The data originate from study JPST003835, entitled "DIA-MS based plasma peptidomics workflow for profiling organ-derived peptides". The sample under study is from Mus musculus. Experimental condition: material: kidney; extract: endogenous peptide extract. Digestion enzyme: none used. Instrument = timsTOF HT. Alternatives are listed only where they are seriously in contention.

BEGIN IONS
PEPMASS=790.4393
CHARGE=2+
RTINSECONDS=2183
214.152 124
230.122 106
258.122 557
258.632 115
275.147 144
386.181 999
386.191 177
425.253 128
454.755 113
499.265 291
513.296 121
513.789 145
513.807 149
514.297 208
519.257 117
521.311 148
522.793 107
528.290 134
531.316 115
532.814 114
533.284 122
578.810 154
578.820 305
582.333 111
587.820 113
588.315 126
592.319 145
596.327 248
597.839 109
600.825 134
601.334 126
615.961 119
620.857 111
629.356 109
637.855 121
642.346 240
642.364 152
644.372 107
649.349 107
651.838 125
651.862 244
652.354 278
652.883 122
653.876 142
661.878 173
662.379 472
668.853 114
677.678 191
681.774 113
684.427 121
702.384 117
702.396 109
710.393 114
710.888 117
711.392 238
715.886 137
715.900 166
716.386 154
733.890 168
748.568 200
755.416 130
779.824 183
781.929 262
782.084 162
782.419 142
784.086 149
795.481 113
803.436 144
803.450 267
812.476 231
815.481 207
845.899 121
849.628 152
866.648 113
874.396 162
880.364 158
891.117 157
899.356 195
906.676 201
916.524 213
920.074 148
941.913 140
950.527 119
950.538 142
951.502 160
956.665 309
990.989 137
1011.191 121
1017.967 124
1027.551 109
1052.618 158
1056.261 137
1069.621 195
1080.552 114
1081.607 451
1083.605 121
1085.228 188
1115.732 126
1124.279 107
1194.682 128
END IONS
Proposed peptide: AWQIGKKGTVMTFL
Confidence in the match: very likely, 90%
Modifications: none
Precursor mass error: +3.1 ppm
Explained intensity: 24%
Cleavages seen: 6 of 13
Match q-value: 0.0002
Protein match: D-dopachrome decarboxylase (Ddt, O35215)
Residues: 105-118
Observed mass: 1578.864 Da
Order not fixed by the main ion series: A1-W2, G5-K7, G8-V10, T12-L14
Peak identities:
* 386.18 = b3
* 258.12 = b2
* 1081.61 = y10
* 499.27 = b4
* 781.93 = prec-NH3^2+
* 642.35 = b12-H2O^2+
* 812.48 = b7
* 1069.62 = b10
* 661.88 = y12^2+
* 716.39 = b13-NH3^2+
* 592.32 = y5-H2O
* 715.89 = b13-H2O^2+
* 600.83 = b11^2+
* 1194.68 = y11
* 597.84 = y11^2+